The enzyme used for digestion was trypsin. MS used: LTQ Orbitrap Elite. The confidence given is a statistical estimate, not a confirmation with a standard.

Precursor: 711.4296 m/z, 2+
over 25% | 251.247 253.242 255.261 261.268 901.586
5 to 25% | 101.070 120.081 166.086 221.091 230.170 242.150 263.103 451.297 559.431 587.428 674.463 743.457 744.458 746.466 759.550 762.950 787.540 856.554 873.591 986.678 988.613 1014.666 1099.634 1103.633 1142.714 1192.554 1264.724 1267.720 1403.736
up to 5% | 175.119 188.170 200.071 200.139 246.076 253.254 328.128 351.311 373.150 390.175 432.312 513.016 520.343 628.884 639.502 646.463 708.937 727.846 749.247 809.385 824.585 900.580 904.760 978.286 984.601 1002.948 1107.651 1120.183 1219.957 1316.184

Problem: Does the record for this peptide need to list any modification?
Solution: Yes; a TMT 6/10/11-plex tag on the N-terminus and a TMT 6/10/11-plex tag on K1.

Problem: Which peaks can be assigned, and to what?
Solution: y1 166.086, b1 587.428, b2 674.463, b3 787.540, b4 901.586, b4++ 451.297, b5 1014.666, b6 1142.714, b7++ 628.884, y2-NH3 263.103, y3-H2O 390.175, a1 559.431, a2 646.463, a3 759.550, a4 873.591, a5 986.678, immonium Q 101.070, immonium F 120.081, tag ion 230.170

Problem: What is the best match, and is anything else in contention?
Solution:
1. [+229.1629]-K[+229.1629]SINIQNF: 0.99

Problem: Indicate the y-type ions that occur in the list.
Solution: y1.

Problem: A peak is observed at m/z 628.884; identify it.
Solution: m/z 628.884 represents b7++, namely the first 7 residues (KSINIQN), charge 2+.

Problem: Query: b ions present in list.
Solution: b1, b2, b3, b4, b5, b6 and b7.